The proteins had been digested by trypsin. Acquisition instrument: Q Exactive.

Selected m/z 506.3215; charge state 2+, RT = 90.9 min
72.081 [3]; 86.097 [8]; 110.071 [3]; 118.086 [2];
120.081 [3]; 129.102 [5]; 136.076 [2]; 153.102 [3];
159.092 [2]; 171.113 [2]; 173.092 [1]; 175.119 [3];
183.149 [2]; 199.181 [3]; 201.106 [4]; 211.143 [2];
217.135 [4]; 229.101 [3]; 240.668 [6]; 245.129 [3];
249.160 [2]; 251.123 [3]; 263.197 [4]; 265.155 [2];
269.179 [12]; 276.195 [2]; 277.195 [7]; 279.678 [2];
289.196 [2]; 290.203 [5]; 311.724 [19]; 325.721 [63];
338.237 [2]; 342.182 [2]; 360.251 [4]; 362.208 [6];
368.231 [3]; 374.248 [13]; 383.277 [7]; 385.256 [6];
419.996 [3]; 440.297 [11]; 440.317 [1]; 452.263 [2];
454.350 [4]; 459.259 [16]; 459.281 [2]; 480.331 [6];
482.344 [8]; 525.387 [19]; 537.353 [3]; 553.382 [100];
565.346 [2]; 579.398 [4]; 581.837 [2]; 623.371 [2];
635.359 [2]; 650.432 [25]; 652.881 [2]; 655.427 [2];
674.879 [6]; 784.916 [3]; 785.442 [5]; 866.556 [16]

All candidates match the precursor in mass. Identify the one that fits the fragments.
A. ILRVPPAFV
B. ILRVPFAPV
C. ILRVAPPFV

Answer: C
b and y ions matched to peaks: 7 for A, 5 for B and 11 for C.

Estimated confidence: confident
Fragment assignments: b5 553.38 | b6^2 325.72 | b6 650.43 | a5 525.39 | y4 459.26 | b7^2 374.25 | int LRVA 440.30 | L/I immonium 86.10 | b4 482.34 | b3 383.28 | b5^2 277.20 | y3 362.21 | int PF-28 217.14 | a4 454.35 | int PF 245.13 | V immonium 72.08 | F immonium 120.08 | a2 199.18 | int PPF 342.18 | y1 118.09 | y2 265.16 | int VA 171.11